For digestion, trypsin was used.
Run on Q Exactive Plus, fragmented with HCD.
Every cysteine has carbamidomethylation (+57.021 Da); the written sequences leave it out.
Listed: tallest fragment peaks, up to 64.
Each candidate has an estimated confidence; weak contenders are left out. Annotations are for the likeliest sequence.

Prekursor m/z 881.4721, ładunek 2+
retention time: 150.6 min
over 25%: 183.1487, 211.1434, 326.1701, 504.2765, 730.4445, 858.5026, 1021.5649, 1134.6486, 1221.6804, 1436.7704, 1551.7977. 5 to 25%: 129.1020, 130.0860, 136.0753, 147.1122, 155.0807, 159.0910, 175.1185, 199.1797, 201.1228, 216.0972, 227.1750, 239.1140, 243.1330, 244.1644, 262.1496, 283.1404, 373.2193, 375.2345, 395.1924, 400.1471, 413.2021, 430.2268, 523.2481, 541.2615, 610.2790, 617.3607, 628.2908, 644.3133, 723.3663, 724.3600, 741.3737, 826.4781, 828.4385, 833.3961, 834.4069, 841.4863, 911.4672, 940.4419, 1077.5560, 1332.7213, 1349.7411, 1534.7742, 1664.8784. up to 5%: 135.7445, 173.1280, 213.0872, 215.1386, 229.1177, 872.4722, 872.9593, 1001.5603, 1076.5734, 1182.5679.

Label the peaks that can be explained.
1021.5649: y8, 1221.6804: y10, 183.1487: a2, 1551.7977: y13, 326.1701: b3, 1436.7704: y12, 1134.6486: y9, 504.2765: y4, 858.5026: y7, 211.1434: b2, 730.4445: y6, 1349.7411: y11, 617.3607: y5, 175.1185: y1, 375.2345: y3, 413.2021: b4, 541.2615: b5, 262.1496: y2, 628.2908: b6, 610.2790: b6-H2O, 136.0753: Y immonium, 1664.8784: y14, 227.1750: int(LI), 199.1797: int(LI-CO), 1534.7742: y13-NH3, 723.3663: b7-H2O, 216.0972: int(SQ), 395.1924: b4-H2O, 201.1228: int(SI), 523.2481: b5-H2O, 1332.7213: y11-NH3, 741.3737: b7, 243.1330: int(IE), 215.1386: int(IE-CO), 173.1280: int(SI-CO), 229.1177: int(LD), 872.9593: parent-NH3^2, 872.4722: parent-H2O^2

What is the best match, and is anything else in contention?
PLDSQSIYQLIEISR
Match probability: 99%
Close rivals: none found

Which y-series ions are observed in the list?
y1, y2, y3, y4, y5, y6, y7, y8, y9, y10, y11, y12, y13 and y14.

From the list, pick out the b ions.
b2, b3, b4, b5, b6 and b7.